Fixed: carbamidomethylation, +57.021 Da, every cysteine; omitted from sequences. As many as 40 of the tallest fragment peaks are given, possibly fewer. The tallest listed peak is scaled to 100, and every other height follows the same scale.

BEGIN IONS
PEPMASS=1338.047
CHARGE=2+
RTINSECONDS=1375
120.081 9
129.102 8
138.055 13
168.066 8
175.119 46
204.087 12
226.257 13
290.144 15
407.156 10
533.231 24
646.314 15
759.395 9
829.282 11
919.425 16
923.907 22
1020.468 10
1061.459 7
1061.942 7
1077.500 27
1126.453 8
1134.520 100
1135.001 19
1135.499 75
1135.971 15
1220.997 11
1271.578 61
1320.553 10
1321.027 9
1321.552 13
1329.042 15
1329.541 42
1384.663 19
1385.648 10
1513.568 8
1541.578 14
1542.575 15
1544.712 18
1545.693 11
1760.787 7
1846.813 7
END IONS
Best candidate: FSGDFCDSSQCLHGGTCLLNEDR, secure, 99%
Molecular formula: C108H163N33O41S3 | Monoisotopic mass: 2674.0846 Da | Intensity explained: 66% | Observed mass: 2674.079 Da | Cleavage: one end was not made by the enzyme | Order taken from the database: F1-S2, G3-D4, F5-D7, S8-C11, N20-E21
Ion assignments: y1 +R at 175.119, y2 +D at 290.144, y4 +NE at 533.231, y5 +L at 646.314, y6 +L at 759.395, y7 +C at 919.425, y8 +T at 1020.468, y9 +G at 1077.500, y10 +G at 1134.520, y11 +H at 1271.578, y12 +L at 1384.663, y16 at 1846.813, y16 2+ at 923.907, y21 2+ at 1220.997, b4 at 407.156, b7 +FCD at 829.282, b13 at 1541.578, y19-NH3 2+ at 1126.453, p-H2O 2+ at 1329.042, p-NH3 2+ at 1329.541, F immonium at 120.081, b13 isotope at 1542.575

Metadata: Proteins were subjected to digestion with trypsin. Tandem mass spectra were obtained on Orbitrap Exploris 480.